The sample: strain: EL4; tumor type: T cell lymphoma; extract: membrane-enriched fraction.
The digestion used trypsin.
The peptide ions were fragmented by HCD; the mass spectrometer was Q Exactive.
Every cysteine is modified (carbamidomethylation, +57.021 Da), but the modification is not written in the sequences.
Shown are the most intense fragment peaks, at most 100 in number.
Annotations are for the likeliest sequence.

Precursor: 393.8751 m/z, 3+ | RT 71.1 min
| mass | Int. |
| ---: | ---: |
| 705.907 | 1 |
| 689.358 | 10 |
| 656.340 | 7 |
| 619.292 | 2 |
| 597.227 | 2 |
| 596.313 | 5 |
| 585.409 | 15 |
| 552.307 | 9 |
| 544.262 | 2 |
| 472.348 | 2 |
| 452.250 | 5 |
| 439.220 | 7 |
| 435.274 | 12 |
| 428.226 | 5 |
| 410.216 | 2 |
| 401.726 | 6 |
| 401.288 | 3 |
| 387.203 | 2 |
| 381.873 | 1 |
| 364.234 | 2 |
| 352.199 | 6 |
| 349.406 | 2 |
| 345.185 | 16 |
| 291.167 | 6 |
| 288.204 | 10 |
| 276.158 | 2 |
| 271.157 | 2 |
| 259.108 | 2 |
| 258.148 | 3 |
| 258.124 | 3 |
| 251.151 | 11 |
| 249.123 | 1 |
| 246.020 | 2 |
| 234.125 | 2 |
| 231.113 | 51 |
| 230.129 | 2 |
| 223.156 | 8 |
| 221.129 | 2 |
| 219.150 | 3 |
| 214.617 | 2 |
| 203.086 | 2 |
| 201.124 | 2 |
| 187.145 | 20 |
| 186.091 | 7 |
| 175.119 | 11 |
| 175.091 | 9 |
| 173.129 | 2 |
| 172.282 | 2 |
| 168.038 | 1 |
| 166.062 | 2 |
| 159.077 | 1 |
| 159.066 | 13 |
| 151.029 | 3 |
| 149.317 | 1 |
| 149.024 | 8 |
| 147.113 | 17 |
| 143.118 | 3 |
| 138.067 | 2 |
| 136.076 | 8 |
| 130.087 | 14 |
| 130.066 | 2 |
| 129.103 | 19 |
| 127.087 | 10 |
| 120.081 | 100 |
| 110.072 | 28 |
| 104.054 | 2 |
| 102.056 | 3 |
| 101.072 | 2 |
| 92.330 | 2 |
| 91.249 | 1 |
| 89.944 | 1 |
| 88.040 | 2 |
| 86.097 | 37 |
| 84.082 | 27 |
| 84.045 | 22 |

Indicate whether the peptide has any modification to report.
No, none.

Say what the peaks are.
147.113 y1
276.158 y2
439.220 y3
552.307 y4
689.358 y5
345.185 y5++
401.726 y6++
452.250 y7++
129.103 y1-H2O
130.087 y1-NH3
258.148 y2-H2O
130.066 y2-NH3++
259.108 b2-H2O
102.056 a1
249.123 a2
223.156 LH-CO internal
251.151 LH internal
352.199 TLH internal
364.234 LHI internal
84.045 imm(E-H2O)
84.082 imm(K-NH3)
86.097 imm(L/I)
110.072 imm(H)
120.081 imm(F)
136.076 imm(Y)

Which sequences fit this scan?
EFTLHIYEK - 99%

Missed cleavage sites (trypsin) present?
No.

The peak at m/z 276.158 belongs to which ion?
The signal at m/z 276.158 is annotated y2: the last 2 residues (EK), charge 1+.

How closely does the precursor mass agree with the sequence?
Calc. m/z 393.8730, error +5.3 ppm.

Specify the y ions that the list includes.
y1, y2, y3, y4, y5, y6 and y7.